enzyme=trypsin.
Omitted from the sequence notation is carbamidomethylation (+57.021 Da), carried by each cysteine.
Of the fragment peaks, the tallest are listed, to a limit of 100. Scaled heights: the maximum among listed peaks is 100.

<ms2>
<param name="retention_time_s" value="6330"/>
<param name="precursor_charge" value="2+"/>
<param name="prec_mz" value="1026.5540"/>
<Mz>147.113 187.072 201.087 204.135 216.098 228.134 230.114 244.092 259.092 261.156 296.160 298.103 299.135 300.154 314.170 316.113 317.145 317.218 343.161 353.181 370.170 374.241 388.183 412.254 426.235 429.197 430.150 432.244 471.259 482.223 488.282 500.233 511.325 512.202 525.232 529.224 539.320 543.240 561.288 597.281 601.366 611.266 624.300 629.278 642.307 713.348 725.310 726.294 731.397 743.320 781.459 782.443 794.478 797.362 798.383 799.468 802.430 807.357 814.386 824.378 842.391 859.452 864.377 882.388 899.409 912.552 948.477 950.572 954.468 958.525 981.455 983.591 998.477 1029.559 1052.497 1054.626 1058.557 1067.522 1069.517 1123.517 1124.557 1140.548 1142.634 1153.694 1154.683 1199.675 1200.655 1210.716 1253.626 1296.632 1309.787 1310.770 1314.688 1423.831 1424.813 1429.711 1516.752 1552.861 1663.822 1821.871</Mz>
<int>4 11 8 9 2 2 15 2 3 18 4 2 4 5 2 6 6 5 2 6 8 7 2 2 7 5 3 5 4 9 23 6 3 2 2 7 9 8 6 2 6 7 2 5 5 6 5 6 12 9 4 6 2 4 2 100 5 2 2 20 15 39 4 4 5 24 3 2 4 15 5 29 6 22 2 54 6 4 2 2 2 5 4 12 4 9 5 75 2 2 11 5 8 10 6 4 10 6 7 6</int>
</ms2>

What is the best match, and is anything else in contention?
1. EALGEENVGVAALPTINIGGK (0.99)

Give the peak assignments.
147.11 is y1 | 204.14 is y2 | 261.16 is y3 | 374.24 is y4 | 488.28 is y5 | 601.37 is y6 | 799.47 is y8 | 912.55 is y9 | 983.59 is y10 | 1054.63 is y11 | 1153.69 is y12 | 1210.72 is y13 | 1309.79 is y14 | 1423.83 is y15 | 1552.86 is y16 | 201.09 is b2 | 314.17 is b3 | 500.23 is b5 | 629.28 is b6 | 743.32 is b7 | 842.39 is b8 | 899.41 is b9 | 998.48 is b10 | 1069.52 is b11 | 1140.55 is b12 | 1253.63 is b13 | 471.26 is y5-NH3 | 781.46 is y8-H2O | 782.44 is y8-NH3 | 296.16 is b3-H2O | 353.18 is b4-H2O | 482.22 is b5-H2O | 611.27 is b6-H2O | 725.31 is b7-H2O | 726.29 is b7-NH3 | 824.38 is b8-H2O | 882.39 is b9-NH3 | 981.46 is b10-NH3 | 1052.50 is b11-NH3 | 1123.52 is b12-NH3 | 187.07 is int. GE | 216.10 is int. EN-CO | 228.13 is int. IN | 244.09 is int. EN | 259.09 is int. EE | 298.10 is int. GEE-H2O | 300.15 is int. LGE | 316.11 is int. GEE | 343.16 is int. ENV | 426.24 is int. PTIN | 429.20 is int. LGEE | 539.32 is int. PTINI
Probable second peptide in the scan: TQSAFSDDGLAVGAGLEDLGK (2+, m/z 1026.00): 230.11 is b2 | 317.15 is b3 | 317.22 is y3 | 388.18 is b4 | 432.24 is y4 | 561.29 is y5 | 731.40 is y7 | 802.43 is y8 | 859.45 is y9 | 958.53 is y10 | 1029.56 is y11 | 1142.63 is y12 | 1314.69 is y14 | 1429.71 is y15 | 1516.75 is y16 | 1663.82 is y17